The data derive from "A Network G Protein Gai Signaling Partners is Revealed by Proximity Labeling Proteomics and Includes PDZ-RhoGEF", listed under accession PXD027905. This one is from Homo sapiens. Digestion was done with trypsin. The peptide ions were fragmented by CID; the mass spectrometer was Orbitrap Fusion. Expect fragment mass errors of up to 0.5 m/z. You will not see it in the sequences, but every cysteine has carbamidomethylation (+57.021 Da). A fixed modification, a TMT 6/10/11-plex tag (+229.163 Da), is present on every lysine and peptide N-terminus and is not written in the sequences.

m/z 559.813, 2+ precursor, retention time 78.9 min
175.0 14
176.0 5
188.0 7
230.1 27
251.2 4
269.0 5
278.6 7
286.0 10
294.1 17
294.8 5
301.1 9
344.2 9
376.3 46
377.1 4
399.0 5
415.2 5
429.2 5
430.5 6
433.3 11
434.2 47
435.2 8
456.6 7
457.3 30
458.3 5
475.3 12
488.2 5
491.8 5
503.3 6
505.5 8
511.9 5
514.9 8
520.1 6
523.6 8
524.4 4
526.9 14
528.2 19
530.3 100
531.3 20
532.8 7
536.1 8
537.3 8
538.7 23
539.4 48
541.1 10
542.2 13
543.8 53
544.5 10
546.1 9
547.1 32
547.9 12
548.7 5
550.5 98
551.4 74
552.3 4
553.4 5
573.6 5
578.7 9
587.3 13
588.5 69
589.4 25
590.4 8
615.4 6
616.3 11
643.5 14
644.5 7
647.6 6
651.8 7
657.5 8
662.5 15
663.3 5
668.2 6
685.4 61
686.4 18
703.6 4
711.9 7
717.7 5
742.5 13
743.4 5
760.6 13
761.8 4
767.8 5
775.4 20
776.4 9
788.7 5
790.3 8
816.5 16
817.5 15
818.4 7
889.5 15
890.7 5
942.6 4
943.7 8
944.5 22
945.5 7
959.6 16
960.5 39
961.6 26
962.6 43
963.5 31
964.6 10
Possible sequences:
#1 NLVEMQR [more likely than not]
Precursor neutral mass: 1117.611 Da
Identified fragments: 175.0 (y1 +R), 434.2 (y3 +MQ), 662.5 (y5 +VE), 775.4 (y6 +L), 344.2 (b1 +N), 457.3 (b2 +L), 685.4 (b4 +VE), 816.5 (b5 +M), 944.5 (b6 +Q), 539.4 (b3-NH3), 429.2 (a2), 550.5 (prec-H2O^2+), 435.2 (y3 isotope), 458.3 (b2 isotope), 663.3 (y5 isotope), 686.4 (b4 isotope), 776.4 (y6 isotope), 945.5 (b6 isotope)